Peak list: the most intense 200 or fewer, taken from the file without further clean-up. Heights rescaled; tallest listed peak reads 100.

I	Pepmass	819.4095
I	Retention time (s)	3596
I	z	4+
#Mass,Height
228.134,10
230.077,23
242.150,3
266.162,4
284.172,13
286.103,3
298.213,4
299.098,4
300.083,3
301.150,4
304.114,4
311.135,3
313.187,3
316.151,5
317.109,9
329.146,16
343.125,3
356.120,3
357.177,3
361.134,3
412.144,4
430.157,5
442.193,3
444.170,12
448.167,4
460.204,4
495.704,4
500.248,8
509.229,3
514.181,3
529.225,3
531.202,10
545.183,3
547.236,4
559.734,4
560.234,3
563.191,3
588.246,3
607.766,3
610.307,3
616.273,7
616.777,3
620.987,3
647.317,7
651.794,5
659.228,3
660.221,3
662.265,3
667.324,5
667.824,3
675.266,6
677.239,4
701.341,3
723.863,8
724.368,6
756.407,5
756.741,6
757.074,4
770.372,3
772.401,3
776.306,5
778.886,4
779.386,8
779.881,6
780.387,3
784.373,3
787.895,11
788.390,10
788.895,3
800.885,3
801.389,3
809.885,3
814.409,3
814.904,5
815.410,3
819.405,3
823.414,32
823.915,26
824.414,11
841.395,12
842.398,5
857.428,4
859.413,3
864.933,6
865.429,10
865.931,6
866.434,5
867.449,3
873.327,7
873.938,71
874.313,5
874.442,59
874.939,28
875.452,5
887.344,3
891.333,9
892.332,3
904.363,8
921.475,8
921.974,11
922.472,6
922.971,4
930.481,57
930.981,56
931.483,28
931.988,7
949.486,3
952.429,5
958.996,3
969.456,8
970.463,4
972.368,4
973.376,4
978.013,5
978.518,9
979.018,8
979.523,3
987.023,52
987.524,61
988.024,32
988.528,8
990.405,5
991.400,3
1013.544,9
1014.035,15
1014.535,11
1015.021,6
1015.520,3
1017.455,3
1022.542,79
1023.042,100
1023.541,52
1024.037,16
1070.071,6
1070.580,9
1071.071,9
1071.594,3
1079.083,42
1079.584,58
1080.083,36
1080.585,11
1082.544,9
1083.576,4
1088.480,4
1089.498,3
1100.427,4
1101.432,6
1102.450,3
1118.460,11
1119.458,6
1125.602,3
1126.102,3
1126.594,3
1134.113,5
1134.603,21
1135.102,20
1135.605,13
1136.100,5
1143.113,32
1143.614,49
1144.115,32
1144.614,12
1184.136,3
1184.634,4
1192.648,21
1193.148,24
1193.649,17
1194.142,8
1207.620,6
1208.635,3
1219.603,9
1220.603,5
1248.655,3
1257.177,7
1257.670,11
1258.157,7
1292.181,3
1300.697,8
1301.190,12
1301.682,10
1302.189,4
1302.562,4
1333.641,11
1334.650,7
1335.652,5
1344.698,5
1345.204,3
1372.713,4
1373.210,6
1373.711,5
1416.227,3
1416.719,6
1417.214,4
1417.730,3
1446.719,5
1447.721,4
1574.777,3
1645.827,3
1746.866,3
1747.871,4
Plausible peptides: {"DVNDSGSSEVQIALLTAQINHLQGHFSEHK": "99%"}
PTMs: none; Molecular formula: C140H220N42O49; Precursor mass error: +2.3 ppm; Backbone bonds with an ion: 24 of 29; Protein match: Small ribosomal subunit protein uS15 (rpsO, Q7MYY9); Position in protein: 18-47; Stretches of unproven order: D1-N3, G6-S7, S27-E28, H29-K30
Ions assigned: 228.134: internal VQ | 230.077: internal ND | 242.150: internal QI | 266.162: y2-H2O | 284.172: y2 | 286.103: internal SSE-H2O | 298.213: internal IAL | 299.098: internal NDS-H2O | 301.150: a3 | 304.114: internal SSE | 311.135: b3-H2O | 313.187: internal QIA | 316.151: internal SEV | 317.109: internal NDS | 329.146: b3 | 357.177: internal EVQ | 361.134: internal GSSE | 444.170: b4 | 500.248: y4 | 514.181: b5-NH3 | 531.202: b5 | 610.307: y10++ | 647.317: y5 | 667.324: y11++ | 667.824: y11++ isotope | 675.266: b7 | 723.863: y12++ | 724.368: y12++ isotope | 778.886: y13-H2O++ | 779.386: y13-NH3++ | 779.881: y13-NH3++ isotope | 780.387: y13-NH3++ 2nd isotope | 784.373: y6 | 787.895: y13++ | 788.390: y13++ isotope | 788.895: y13++ 2nd isotope | 814.409: y14-H2O++ | 814.904: precursor-H2O++++ | 819.405: precursor++++ | 823.414: y14++ | 823.915: y14++ isotope | 824.414: y14++ 2nd isotope | 841.395: y7 | 842.398: y7 isotope | 864.933: y15-H2O++ | 865.429: y15-NH3++ | 865.931: y15-NH3++ isotope | 866.434: y15-NH3++ 2nd isotope | 873.327: b9-H2O | 873.938: y15++ | 874.313: b9-NH3 | 874.442: y15++ isotope | 874.939: y15++ 2nd isotope | 875.452: y15++ 3rd isotope | 891.333: b9 | 892.332: b9 isotope | 921.475: y16-H2O++ | 921.974: y16-NH3++ | 922.472: y16-NH3++ isotope | 922.971: y16-NH3++ 2nd isotope | 930.481: y16++ | 930.981: y16++ isotope | 931.483: y16++ 2nd isotope | 931.988: y16++ 3rd isotope | 952.429: y8-NH3 | 969.456: y8 | 970.463: y8 isotope | 978.013: y17-H2O++ | 978.518: y17-NH3++ | 979.018: y17-NH3++ isotope | 979.523: y17-NH3++ 2nd isotope | 987.023: y17++ | 987.524: y17++ isotope | 988.024: y17++ 2nd isotope | 988.528: y17++ 3rd isotope | 990.405: b10 | 991.400: b10 isotope | 1013.544: y18-H2O++ | 1014.035: y18-NH3++ | 1014.535: y18-NH3++ isotope | 1015.021: y18-NH3++ 2nd isotope | 1015.520: y18-NH3++ 3rd isotope | 1022.542: y18++ | 1023.042: y18++ isotope | 1023.541: y18++ 2nd isotope | 1024.037: y18++ 3rd isotope | 1070.071: y19-H2O++ | 1070.580: y19-NH3++ | 1071.071: y19-NH3++ isotope | 1079.083: y19++ | 1079.584: y19++ isotope | 1080.083: y19++ 2nd isotope | 1080.585: y19++ 3rd isotope | 1082.544: y9 | 1101.432: b11-NH3 | 1102.450: b11-NH3 isotope | 1118.460: b11 | 1119.458: b11 isotope | 1134.113: y20-H2O++ | 1134.603: y20-NH3++ | 1135.102: y20-NH3++ isotope | 1135.605: y20-NH3++ 2nd isotope | 1136.100: y20-NH3++ 3rd isotope | 1143.113: y20++ | 1143.614: y20++ isotope | 1144.115: y20++ 2nd isotope | 1144.614: y20++ 3rd isotope | 1184.136: y21-NH3++ | 1184.634: y21-NH3++ isotope | 1192.648: y21++ | 1193.148: y21++ isotope | 1193.649: y21++ 2nd isotope | 1194.142: y21++ 3rd isotope | 1219.603: y10 | 1220.603: y10 isotope | 1248.655: y22-NH3++ | 1257.177: y22++ | 1257.670: y22++ isotope | 1258.157: y22++ 2nd isotope | 1292.181: y23-NH3++ | 1300.697: y23++ | 1301.190: y23++ isotope | 1301.682: y23++ 2nd isotope | 1302.189: y23++ 3rd isotope | 1333.641: y11 | 1334.650: y11 isotope | 1335.652: y11 2nd isotope | 1372.713: y25++ | 1373.210: y25++ isotope | 1373.711: y25++ 2nd isotope | 1416.227: y26++ | 1416.719: y26++ isotope | 1417.214: y26++ 2nd isotope | 1417.730: y26++ 3rd isotope | 1446.719: y12 | 1447.721: y12 isotope | 1574.777: y13 | 1645.827: y14 | 1746.866: y15 | 1747.871: y15 isotope

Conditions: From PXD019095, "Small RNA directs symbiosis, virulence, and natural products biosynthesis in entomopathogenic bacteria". Sample source (organism): Photorhabdus laumondii. Proteins were subjected to digestion with trypsin. Note that the instrument was Q Exactive.